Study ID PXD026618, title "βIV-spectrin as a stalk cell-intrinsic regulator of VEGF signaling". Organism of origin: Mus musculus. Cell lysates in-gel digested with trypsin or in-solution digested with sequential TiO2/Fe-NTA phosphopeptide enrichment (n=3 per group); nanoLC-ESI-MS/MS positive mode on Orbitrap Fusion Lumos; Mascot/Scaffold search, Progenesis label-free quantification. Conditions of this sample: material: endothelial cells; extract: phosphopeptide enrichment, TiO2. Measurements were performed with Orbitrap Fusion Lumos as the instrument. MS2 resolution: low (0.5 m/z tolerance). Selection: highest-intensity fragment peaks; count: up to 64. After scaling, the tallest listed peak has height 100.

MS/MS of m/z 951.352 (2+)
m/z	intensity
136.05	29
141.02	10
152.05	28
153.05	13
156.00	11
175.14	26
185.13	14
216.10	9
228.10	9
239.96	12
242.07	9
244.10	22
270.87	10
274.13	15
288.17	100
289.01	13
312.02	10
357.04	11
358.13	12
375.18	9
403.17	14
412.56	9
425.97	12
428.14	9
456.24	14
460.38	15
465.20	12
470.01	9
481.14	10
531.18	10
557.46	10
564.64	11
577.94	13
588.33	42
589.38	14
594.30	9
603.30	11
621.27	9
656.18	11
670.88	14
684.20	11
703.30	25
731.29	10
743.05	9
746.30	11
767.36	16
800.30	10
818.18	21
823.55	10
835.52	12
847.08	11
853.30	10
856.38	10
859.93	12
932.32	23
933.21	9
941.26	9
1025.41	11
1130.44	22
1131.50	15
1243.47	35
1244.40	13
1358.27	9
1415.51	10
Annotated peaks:
- y1 +R, 175.14
- y2 +L, 288.17
- y3 +D, 403.17
- y4 +G, 460.38
- y5 +A, 531.18
- y6 +G, 588.33
- y7 +D, 703.30
- y8 +D, 818.18
- y9 +N, 932.32
- b3 +ADS, 274.13
- y8-H2O, 800.30
- y11-H3PO4, 1130.44
- y12-H3PO4, 1243.47
- y14-H3PO4, 1415.51
- b5-H2O, 428.14
- b7-H2O, 656.18
- y6 iso1, 589.38
- y9 iso1, 933.21
- y11-H3PO4 iso1, 1131.50
- y12-H3PO4 iso1, 1244.40
Candidate: ADSDGDLS[Phospho]ENDDGAGDLR
Confidence in the match: almost certain, 98%
Close rivals: n/a
Modifications: phosphorylation on S8; Formula: C69H109N22O39P; From protein: A-kinase anchor protein 8 (Akap8, Q9DBR0); Observed mass: 1900.689 Da; Order taken from the database: A1-S3, D4-E9